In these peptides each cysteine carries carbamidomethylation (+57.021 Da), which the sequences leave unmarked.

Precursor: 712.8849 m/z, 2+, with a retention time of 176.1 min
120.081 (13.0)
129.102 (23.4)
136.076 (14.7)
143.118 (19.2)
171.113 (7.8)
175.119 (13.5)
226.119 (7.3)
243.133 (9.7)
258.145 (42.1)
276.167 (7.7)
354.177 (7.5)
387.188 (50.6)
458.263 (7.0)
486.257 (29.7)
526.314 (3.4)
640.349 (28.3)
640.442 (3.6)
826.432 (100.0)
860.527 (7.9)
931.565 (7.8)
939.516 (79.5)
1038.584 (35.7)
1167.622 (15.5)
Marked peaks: y1 +R = 175.119, y2 +T = 276.167, y4 +HI = 526.314, y5 +N = 640.349, y6 +W = 826.432, y7 +I = 939.516, y8 +V = 1038.584, y9 +E = 1167.622, b3 +SGL = 258.145, b4 +E = 387.188, b5 +V = 486.257, a5 = 458.263, internal GL-28 = 143.118, internal GL = 171.113, internal LE = 243.133
Candidates, best first:
  SGLEVIWNHITR - 50%
  SGIEVIWNHITR - 50%
Leucine and isoleucine cannot be told apart here.
Measured neutral mass: 1423.755 Da

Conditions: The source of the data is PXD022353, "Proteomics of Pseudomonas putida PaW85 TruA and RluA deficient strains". Derived from Pseudomonas putida KT2440. Recorded for this sample: strain: PaW85 (KT2440 isogenic); material: whole cells; genotype: truA deletion; medium: M9 glucose + casamino acids; time: mid-log phase. Cleaved with trypsin. Measurements were performed with LTQ Orbitrap XL as the instrument.